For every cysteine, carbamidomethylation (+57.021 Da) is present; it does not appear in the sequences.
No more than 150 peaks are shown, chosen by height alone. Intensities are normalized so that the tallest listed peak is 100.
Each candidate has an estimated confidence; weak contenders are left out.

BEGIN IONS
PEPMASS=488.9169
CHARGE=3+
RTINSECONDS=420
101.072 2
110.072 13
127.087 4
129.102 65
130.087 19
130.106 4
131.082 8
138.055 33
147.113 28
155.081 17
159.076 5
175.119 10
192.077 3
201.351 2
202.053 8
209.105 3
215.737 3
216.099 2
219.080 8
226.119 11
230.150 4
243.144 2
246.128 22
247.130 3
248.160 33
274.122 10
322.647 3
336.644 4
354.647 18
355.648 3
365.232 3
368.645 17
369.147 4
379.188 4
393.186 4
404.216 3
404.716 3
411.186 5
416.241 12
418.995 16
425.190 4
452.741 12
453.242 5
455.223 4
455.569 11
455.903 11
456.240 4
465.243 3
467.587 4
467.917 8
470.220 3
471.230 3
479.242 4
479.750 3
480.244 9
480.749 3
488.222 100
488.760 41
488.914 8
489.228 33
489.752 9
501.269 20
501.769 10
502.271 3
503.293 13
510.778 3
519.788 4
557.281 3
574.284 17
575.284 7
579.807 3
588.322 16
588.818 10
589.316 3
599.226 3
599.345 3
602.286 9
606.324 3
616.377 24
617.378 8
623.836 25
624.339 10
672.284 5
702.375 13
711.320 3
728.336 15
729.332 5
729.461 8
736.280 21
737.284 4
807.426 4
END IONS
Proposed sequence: AM[Oxidation]AHGDHIINNKK 0.99
Modified residues: oxidation on M2; Molecular formula: C61H101N21O19S; Calculated mass: 1463.7303 Da; Intensity explained: 38%; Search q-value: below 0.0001; Source protein: RRM domain-containing protein (100120768, A0A7M7LRB5); Position in protein: 113-125; Taxon: Nasonia vitripennis
Peak annotations: H immonium (110.072), y1-H2O (129.102), y1-NH3 (130.087), y1-H2O isotope (130.106), y1 (147.113), b2-CH4SO (155.081), b2 (219.080), b3-CH4SO (226.119), y6++ (365.232), b7++ (368.645), b7++ isotope (369.147), b8++ (425.190), p-CH4SO+++ (467.587), p+++ (488.914), y4 (503.293), y9-H2O++ (510.778), y9++ (519.788), y10-NH3++ (579.807), y10++ (588.322), y10++ isotope (588.818), y10++ 2nd isotope (589.316), b6 (599.226), y5-NH3 (599.345), y5 (616.377), y5 isotope (617.378), y11++ (623.836), y11++ isotope (624.339), b7-CH4SO (672.284), y6 (729.461), b7 (736.280), b7 isotope (737.284)

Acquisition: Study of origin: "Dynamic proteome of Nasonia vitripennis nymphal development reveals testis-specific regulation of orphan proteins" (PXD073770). The origin of the sample is Nasonia vitripennis. The proteins underwent trypsin digestion. MS instrument: Q Exactive HF.